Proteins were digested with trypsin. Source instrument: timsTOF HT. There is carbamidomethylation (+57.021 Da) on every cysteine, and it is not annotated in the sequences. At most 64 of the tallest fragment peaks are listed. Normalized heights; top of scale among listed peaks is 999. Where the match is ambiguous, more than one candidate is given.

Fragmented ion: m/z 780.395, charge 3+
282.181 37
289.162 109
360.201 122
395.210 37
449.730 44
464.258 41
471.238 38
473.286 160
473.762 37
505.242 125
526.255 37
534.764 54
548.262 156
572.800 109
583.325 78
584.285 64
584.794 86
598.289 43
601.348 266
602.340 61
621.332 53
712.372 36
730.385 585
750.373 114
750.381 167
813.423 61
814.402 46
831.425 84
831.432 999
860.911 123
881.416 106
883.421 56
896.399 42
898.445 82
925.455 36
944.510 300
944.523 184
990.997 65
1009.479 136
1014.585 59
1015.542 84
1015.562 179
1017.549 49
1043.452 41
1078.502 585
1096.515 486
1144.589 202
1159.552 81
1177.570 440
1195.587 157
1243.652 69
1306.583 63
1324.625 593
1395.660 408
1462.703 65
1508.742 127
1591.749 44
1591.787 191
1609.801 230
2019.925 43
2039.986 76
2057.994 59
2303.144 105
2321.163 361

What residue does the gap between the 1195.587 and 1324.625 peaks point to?
A residue mass of 129.043, that of glutamate (E), matches the observed gap of 129.038.

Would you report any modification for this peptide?
The answer is no.

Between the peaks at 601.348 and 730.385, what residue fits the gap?
The separation is 129.037, consistent with glutamate (E) at residue mass 129.043.

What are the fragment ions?
m/z 289.162: y2 +NR
m/z 360.201: y3 +A
m/z 473.286: y4 +L
m/z 601.348: y5 +Q
m/z 730.385: y6 +E
m/z 831.432: y7 +T
m/z 944.510: y8 +L
m/z 1015.562: y9 +A
m/z 1144.589: y10 +E
m/z 572.800: y10++
m/z 1243.652: y11 +V
m/z 2057.994: y19
m/z 282.181: b3 +APL
m/z 750.381: b8
m/z 881.416: b9 +M
m/z 1009.479: b10 +Q
m/z 1096.515: b11 +S
m/z 1195.587: b12 +V
m/z 1324.625: b13 +E
m/z 1395.660: b14 +A
m/z 1508.742: b15 +L
m/z 1609.801: b16 +T
m/z 712.372: y6-H2O
m/z 813.423: y7-H2O
m/z 814.402: y7-NH3
m/z 2039.986: y19-H2O
m/z 1078.502: b11-H2O
m/z 1177.570: b12-H2O
m/z 1591.787: b16-H2O

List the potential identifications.
APLPGGEQMQSVEALTEQLANR
Estimated confidence: 98%